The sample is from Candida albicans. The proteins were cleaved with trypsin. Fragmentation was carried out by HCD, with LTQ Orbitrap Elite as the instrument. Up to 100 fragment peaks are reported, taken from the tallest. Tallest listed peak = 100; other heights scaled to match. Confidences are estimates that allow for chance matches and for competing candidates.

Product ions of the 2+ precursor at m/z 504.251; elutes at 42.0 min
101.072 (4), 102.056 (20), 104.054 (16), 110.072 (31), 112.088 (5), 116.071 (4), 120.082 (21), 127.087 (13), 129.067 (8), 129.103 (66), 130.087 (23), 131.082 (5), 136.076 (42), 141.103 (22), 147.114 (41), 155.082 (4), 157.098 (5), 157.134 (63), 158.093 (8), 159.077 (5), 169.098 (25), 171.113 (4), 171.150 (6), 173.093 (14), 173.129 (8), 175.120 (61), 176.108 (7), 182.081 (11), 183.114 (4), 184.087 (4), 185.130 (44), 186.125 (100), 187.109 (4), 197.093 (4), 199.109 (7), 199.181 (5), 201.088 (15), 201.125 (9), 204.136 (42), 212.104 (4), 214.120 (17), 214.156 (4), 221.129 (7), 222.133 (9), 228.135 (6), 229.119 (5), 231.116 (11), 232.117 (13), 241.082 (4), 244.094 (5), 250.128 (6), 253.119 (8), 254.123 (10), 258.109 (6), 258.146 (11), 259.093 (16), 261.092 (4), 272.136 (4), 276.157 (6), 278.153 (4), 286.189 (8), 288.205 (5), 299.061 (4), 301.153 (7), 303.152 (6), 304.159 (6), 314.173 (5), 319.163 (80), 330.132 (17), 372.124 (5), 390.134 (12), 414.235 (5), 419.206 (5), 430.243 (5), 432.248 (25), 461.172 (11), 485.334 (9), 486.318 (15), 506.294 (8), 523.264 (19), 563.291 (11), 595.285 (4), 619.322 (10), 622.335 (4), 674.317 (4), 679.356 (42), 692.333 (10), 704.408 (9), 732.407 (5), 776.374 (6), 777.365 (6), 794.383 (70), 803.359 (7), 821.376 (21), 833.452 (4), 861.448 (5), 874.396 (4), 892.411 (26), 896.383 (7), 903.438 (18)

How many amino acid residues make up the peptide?
Peptide length = 9 residues.

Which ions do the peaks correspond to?
112.088 [R-NH3 immonium]; 120.082 [F immonium]; 158.093 [y1-NH3]; 175.120 [y1]; 186.125 [a2]; 197.093 [b2-NH3]; 214.120 [b2]; 301.153 [a3]; 419.206 [y3-NH3]; 523.264 [y4]; 622.335 [y5]; 679.356 [y6]; 776.374 [y7-H2O]; 794.383 [y7]

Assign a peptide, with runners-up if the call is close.
#1 NVDGVSNFR, probability 0.99

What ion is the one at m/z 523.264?
Identity of m/z 523.264: y4 - the last 4 residues (SNFR), charge 1+.

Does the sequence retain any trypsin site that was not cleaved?
No missed cleavages.

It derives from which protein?
Tyrosine specific protein phosphatases domain-containing protein (CAALFM_C500750CA, A0A1D8PN11), residues 341 to 349.